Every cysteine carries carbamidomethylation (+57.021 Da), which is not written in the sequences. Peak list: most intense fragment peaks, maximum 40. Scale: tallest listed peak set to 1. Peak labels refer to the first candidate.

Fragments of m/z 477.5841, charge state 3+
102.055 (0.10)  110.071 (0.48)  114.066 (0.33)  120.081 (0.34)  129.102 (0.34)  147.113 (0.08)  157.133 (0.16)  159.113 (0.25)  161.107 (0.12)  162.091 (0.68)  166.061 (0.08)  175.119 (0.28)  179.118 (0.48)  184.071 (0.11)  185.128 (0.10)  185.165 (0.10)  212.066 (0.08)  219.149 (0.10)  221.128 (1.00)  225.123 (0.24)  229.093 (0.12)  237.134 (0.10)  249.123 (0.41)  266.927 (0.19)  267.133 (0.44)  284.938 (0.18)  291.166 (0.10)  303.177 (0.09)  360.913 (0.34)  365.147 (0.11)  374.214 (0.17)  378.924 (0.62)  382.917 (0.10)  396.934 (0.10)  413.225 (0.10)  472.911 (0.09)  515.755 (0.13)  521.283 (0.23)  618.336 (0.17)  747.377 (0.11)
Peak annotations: 120.081: immonium F; 175.119: y1; 521.283: y4; 618.336: y5; 374.214: y3; 229.093: b2; 747.377: y6; 102.055: immonium E; 303.177: y2; 212.066: b2-NH3
Candidates:
1) NNLVKDEPFAQR - near certain
Molecular formula: C62H99N19O20 | Calculated mass: 1429.7314 Da | Explained intensity: 18% | Backbone bonds with an ion: 7 of 11 | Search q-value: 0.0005 | Precursor neutral mass: 1429.730 Da | Residues the ladder does not order: L3-D6

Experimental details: Source species: Rattus norvegicus. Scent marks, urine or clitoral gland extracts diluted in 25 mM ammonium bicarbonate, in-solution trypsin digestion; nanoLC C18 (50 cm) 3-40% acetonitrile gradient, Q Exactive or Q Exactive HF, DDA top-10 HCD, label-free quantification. The sample: method: nanoLC-MS/MS, data-dependent acquisition, label-free. Peptides were produced with trypsin as the protease.